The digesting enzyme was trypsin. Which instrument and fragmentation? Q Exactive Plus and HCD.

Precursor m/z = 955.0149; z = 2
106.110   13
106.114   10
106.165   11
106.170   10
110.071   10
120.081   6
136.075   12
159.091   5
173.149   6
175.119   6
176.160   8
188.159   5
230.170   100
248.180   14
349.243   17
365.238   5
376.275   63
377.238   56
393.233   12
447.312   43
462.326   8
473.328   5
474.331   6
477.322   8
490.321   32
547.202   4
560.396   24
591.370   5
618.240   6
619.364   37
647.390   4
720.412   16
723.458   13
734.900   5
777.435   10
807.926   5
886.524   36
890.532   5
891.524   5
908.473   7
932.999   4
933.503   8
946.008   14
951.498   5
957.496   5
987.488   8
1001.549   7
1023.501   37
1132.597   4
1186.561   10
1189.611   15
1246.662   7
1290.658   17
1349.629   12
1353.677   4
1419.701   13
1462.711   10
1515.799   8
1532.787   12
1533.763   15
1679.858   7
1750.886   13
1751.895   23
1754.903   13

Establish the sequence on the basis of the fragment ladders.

At charge 2+, a precursor m/z of 955.0149 gives a neutral mass of 1908.015 Da.

Series: y; read from: C-terminus; start: water plus a proton (19.018):
y1 376.275: +357.257 = K(+229.16)
y2 447.312: +71.037 = A
y3 560.396: +113.084 = L/I
y4 723.458: +163.062 = Y
y5 886.524: +163.066 = Y
y6 1001.549: +115.025 = D
y7 1132.597: +131.048 = M
y8 1189.611: +57.014 = G
y9 1290.658: +101.047 = T
y10 1419.701: +129.043 = E
y11 1532.787: +113.086 = L/I
Whole peptide (MH+) minus the last y ion: 376.24 = F with the terminal +229.16

From a start of one proton (1.007), the b ions read from the N-terminal end:
b1 377.238: +376.231 = F with the terminal +229.16
b2 490.321: +113.083 = L/I
b3 619.364: +129.043 = E
b4 720.412: +101.048 = T
b5 777.435: +57.023 = G
b6 908.473: +131.038 = M
b7 1023.501: +115.028 = D
b8 1186.561: +163.060 = Y
b9 1349.629: +163.068 = Y
b10 1462.711: +113.082 = L/I
Subtracting water and the last b ion from MH+: 428.30 = a mass that would fit A + K(+229.16)

The peptide comes out as [+229.1629]-FIETGMDYYLAK[+229.1629], calculated mass 1908.011 Da. The mass differences alone cannot distinguish L from I.

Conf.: firm
What each peak is: 120.081 = imm F | 136.075 = imm Y | 230.170 = tag ion | 349.243 = a1+ | 376.275 = y1+ | 377.238 = b1+ | 447.312 = y2+ | 462.326 = a2+ | 490.321 = b2+ | 560.396 = y3+ | 591.370 = a3+ | 619.364 = b3+ | 720.412 = b4+ | 723.458 = y4+ | 777.435 = b5+ | 886.524 = y5+ | 908.473 = b6+ | 946.008 = precursor-H2O++ | 1001.549 = y6+ | 1023.501 = b7+ | 1132.597 = y7+ | 1186.561 = b8+ | 1189.611 = y8+ | 1290.658 = y9+ | 1349.629 = b9+ | 1419.701 = y10+ | 1462.711 = b10+ | 1532.787 = y11+